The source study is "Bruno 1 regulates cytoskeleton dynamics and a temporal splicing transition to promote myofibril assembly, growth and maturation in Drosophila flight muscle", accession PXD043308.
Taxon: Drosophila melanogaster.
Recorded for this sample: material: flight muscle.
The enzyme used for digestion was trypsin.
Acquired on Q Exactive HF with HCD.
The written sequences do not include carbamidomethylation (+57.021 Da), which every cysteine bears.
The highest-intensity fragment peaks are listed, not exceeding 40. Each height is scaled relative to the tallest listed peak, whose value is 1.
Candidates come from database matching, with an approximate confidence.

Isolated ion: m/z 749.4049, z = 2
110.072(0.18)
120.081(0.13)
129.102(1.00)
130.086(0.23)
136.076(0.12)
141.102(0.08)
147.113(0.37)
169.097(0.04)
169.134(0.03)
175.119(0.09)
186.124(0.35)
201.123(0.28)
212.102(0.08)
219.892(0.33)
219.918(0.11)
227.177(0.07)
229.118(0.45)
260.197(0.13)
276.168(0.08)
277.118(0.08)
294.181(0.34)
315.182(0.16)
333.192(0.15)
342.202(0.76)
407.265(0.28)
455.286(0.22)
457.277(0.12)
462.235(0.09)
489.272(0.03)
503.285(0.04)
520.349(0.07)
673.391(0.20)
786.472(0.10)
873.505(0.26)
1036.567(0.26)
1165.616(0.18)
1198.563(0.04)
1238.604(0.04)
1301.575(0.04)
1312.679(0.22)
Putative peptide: GKFEYSLGLNELK
Confidence: 99%
Next best: none found
Calculated monoisotopic mass: 1496.7875 Da | Share of listed intensity explained: 52% | Cleavages seen: 9 of 12 | Taxon: Drosophila melanogaster
Fragment annotation: 120.081 [imm(F)] | 129.102 [y1-H2O+] | 130.086 [y1-NH3+] | 136.076 [imm(Y)] | 147.113 [y1+] | 169.097 [b2-NH3+] | 186.124 [b2+] | 260.197 [y2+] | 315.182 [b3-H2O+] | 333.192 [b3+] | 462.235 [b4+] | 503.285 [y4+] | 673.391 [y6+] | 786.472 [y7+] | 873.505 [y8+] | 1036.567 [y9+] | 1165.616 [y10+] | 1238.604 [b11+] | 1312.679 [y11+]